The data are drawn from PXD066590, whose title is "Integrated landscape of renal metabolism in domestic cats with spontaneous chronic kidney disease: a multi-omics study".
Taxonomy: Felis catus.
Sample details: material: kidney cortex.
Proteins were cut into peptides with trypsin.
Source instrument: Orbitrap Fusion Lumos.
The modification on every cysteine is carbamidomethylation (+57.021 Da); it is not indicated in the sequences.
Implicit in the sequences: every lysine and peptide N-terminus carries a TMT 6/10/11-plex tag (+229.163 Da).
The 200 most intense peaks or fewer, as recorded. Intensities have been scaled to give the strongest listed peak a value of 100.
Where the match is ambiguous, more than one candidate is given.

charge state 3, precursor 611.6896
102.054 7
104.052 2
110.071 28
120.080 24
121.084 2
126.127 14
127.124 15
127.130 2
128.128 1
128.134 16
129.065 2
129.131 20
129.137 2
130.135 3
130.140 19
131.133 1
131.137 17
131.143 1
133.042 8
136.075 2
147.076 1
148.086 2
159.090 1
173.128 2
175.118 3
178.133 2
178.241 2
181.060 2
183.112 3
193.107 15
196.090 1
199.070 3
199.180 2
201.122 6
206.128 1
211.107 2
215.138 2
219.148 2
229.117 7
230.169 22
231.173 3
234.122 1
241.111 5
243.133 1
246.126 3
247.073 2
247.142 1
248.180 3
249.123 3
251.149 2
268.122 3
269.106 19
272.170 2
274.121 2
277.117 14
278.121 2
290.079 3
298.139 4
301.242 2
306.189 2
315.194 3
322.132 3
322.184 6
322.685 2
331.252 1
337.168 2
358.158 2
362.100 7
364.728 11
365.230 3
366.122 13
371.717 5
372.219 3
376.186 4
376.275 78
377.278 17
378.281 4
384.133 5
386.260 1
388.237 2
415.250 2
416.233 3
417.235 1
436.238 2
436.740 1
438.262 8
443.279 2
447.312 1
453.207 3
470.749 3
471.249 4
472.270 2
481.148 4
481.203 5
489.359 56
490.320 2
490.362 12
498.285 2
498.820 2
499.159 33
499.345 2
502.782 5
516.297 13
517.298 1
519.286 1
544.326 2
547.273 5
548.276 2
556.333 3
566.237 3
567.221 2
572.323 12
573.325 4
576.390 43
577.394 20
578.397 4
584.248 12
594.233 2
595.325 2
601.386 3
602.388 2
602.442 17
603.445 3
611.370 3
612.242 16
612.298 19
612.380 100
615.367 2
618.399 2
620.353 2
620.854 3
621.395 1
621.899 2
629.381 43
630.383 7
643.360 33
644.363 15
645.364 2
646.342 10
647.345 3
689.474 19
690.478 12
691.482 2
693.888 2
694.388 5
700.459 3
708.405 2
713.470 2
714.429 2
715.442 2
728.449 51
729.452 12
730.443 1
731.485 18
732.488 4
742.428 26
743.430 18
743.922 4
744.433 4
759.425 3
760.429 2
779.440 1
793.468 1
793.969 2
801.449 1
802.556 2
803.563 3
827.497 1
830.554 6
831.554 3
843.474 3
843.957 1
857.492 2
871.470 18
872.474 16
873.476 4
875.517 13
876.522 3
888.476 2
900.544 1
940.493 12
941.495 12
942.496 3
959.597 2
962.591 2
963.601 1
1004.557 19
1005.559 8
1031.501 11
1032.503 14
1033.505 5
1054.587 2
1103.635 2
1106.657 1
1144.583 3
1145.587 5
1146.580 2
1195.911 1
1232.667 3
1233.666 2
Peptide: VNEAVECLLSLK - secure, 99%
Mods: only the fixed ones; Chemical formula: C75[13C]8H143N17[15N]2O24S; Intensity explained: 42%; Backbone bonds with an ion: 10 of 11; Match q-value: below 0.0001; Taxon: Felis catus; Measured neutral mass: 1832.047 Da
Ions assigned: 376.275 [y1+]; 489.359 [y2+]; 576.390 [y3+]; 689.474 [y4+]; 802.556 [y5+]; 962.591 [y6+]; 443.279 [b2+]; 572.323 [b3+]; 643.360 [b4+]; 742.428 [b5+]; 871.470 [b6+]; 1031.501 [b7+]; 1144.583 [b8+]; 301.242 [a1+]; 544.326 [a3+]; 615.367 [a4+]; 714.429 [a5+]; 843.474 [a6+]; 102.054 [immonium E]; 133.042 [immonium C(cam)]; 230.169 [cleaved tag]; 126.127 [reporter ion]; 127.124 [reporter ion]; 127.130 [reporter ion]; 128.128 [reporter ion]; 128.134 [reporter ion]; 129.131 [reporter ion]; 129.137 [reporter ion]; 130.135 [reporter ion]; 130.140 [reporter ion]; 131.133 [reporter ion]; 131.137 [reporter ion]; 131.143 [reporter ion]; 231.173 [cleaved tag M+1]; 377.278 [y1+ M+1]; 378.281 [y1+ M+2]; 490.362 [y2+ M+1]; 573.325 [b3+ M+1]; 577.394 [y3+ M+1]; 578.397 [y3+ M+2]; 644.363 [b4+ M+1]; 645.364 [b4+ M+2]; 690.478 [y4+ M+1]; 691.482 [y4+ M+2]; 743.430 [b5+ M+1]; 744.433 [b5+ M+2]; 872.474 [b6+ M+1]; 873.476 [b6+ M+2]; 963.601 [y6+ M+1]; 1032.503 [b7+ M+1]; 1033.505 [b7+ M+2]